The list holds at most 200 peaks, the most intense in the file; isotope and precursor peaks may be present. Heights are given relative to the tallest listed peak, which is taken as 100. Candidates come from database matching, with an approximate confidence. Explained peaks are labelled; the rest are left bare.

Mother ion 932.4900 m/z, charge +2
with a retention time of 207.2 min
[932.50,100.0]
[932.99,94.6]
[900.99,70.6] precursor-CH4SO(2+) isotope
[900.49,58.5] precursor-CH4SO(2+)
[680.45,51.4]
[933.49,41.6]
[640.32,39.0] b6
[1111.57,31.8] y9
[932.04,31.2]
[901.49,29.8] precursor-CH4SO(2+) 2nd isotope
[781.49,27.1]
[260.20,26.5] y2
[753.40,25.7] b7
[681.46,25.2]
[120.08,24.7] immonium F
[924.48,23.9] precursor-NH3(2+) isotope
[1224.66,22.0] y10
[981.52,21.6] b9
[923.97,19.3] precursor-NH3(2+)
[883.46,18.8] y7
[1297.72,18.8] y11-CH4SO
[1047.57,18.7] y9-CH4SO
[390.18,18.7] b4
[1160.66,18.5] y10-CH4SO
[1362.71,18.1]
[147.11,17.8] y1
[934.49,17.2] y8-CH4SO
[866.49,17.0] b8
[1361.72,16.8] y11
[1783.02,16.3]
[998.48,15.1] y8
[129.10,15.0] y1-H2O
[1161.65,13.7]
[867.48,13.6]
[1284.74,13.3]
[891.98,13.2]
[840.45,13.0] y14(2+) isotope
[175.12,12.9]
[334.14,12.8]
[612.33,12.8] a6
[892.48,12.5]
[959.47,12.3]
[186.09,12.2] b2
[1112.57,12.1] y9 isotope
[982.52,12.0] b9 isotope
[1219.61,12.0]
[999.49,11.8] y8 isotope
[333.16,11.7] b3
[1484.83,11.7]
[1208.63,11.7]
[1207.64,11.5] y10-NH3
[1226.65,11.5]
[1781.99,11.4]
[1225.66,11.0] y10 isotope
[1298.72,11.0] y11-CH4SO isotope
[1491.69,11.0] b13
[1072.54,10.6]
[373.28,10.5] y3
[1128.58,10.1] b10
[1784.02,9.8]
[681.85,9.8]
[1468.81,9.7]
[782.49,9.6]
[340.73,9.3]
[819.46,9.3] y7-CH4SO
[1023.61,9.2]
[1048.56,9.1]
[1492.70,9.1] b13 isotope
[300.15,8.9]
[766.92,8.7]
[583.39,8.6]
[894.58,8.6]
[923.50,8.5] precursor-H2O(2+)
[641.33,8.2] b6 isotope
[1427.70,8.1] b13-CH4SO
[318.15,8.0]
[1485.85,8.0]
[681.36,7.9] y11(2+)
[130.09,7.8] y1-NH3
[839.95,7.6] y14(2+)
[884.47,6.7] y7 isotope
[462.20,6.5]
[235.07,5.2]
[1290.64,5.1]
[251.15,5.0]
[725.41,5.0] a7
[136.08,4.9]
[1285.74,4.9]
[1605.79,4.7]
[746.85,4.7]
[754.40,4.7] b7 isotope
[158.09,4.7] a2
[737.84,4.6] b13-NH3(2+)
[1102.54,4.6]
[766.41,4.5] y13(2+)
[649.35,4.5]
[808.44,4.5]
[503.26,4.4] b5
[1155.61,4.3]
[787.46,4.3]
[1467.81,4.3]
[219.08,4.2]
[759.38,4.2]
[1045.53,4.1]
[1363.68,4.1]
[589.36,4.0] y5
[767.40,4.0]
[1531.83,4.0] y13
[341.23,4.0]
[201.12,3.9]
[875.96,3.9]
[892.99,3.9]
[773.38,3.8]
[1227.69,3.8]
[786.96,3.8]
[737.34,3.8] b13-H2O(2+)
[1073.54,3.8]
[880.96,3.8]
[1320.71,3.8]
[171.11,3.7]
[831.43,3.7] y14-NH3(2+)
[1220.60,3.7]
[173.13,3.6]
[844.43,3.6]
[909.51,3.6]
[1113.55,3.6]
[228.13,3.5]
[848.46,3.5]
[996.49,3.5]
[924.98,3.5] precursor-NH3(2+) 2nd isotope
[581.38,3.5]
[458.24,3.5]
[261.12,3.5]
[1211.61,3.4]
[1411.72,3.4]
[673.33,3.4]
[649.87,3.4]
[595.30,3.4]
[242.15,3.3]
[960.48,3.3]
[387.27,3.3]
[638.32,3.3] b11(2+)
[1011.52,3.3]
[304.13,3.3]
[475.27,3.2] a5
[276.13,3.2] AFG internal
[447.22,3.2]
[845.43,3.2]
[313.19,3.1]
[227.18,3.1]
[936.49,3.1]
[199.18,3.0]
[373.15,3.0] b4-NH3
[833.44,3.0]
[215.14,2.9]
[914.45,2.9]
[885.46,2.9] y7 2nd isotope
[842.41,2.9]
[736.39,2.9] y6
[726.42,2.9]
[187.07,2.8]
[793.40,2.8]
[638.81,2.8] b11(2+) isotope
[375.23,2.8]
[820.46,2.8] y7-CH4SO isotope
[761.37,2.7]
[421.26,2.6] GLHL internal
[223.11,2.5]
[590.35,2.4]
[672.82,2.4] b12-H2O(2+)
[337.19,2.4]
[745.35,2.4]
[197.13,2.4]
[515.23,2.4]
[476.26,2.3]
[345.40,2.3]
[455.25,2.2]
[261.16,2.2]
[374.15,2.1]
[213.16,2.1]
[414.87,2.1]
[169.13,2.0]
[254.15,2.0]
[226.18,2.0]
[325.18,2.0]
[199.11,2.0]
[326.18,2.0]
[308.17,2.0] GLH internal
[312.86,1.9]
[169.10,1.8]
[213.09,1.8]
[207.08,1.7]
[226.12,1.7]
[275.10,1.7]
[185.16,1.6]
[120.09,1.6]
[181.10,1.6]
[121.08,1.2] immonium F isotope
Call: NAFGLHLIDFM[Oxidation]SEILK
Posterior probability: 0.99
Also possible: none in contention
Mods: oxidation on M11; Formula: C86H134N20O24S; Monoisotopic mass: 1862.9601 Da; Mass error: +2.9 ppm; Explained intensity: 47%; Source protein: Condensin complex subunit 2 (NCAPH, Q15003); Observed mass: 1862.965 Da; Residues the ladder does not order: N1-A2, S12-E13

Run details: Sample species: Homo sapiens. The sample: run type: fraction series; strain: HEK293; material: cells; dose: 250 µg peptide; fraction: 03. The protein sample was treated with trypsin for digestion. Peptides were fragmented with HCD.